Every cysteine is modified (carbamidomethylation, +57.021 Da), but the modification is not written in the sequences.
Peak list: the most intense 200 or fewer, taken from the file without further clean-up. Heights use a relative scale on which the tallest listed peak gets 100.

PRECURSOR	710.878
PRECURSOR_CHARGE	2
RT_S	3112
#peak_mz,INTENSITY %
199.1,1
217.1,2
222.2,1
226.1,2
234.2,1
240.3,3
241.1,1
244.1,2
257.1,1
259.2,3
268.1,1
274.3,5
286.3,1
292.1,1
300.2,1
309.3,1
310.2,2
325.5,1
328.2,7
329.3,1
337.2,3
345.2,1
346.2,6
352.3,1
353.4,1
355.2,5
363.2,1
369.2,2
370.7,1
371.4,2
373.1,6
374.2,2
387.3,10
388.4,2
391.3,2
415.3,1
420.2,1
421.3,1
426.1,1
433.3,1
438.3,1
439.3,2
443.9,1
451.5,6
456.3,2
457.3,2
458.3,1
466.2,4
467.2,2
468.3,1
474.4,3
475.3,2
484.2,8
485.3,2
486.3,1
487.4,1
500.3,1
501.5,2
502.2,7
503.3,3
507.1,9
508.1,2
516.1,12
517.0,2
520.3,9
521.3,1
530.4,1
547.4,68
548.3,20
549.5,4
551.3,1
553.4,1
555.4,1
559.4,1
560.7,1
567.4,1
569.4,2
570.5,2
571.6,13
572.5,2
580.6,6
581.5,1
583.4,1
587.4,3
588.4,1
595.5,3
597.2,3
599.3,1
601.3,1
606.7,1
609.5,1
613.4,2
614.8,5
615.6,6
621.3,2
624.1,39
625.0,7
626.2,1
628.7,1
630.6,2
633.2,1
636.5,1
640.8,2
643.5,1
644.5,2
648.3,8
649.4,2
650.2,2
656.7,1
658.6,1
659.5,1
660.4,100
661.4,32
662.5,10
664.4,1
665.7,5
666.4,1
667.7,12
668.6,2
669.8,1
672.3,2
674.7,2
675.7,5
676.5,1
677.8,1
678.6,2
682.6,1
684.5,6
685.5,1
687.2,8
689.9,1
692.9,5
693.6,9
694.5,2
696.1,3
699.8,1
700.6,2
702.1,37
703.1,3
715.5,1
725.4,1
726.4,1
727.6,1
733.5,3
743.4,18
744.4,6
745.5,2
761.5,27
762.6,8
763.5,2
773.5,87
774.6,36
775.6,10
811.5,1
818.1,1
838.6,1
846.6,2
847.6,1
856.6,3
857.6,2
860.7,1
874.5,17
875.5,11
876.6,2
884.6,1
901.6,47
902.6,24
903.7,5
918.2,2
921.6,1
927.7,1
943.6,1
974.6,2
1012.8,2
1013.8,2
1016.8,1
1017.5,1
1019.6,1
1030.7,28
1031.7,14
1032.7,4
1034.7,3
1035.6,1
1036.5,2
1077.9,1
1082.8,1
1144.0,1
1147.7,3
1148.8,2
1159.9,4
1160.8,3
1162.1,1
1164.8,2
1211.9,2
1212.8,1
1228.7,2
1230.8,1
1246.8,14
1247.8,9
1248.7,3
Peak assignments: 274.3: y2 +VR, 547.4: y4 +CL, 660.4: y5 +L, 773.5: y6 +L, 901.6: y7 +K, 1030.7: y8 +E, 516.1: y8^2, 1159.9: y9 +E, 1246.8: y10 +S, 667.7: y11^2 +S, 391.3: b4, 520.3: b5 +E, 648.3: b6 +K, 761.5: b7 +L, 874.5: b8 +L, 1034.7: b9 +C, 1147.7: b10 +L, 507.1: y8-H2O^2, 571.6: y9-H2O^2, 244.1: b3-H2O, 502.2: b5-H2O, 743.4: b7-H2O, 856.6: b8-H2O, 387.3: y3 or y6^2, 624.1: y10^2 or b11^2, 702.1: prec-H2O^2, 503.3: b5-H2O M+1, 521.3: b5 M+1, 548.3: y4 M+1, 649.4: b6 M+1, 661.4: y5 M+1, 762.6: b7 M+1, 774.6: y6 M+1, 857.6: b8-H2O M+1, 875.5: b8 M+1, 902.6: y7 M+1, 1031.7: y8 M+1, 1035.6: b9 M+1, 1148.8: b10 M+1, 1160.8: y9 M+1, 1247.8: y10 M+1
Potential peptides:
1) SSSEEKLLCLVR [99%]
Modifications: only the fixed ones; Molecular formula: C59H105N17O21S; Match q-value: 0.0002; Protein match: Methylcytosine dioxygenase TET2 (TET2, Q6N021); Neutral mass: 1419.741 Da

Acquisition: The digest was prepared with trypsin. Instrument used: LTQ Orbitrap Elite. Fragmentation used: CID. Fragment masses are of low resolution, good to about 0.5 m/z.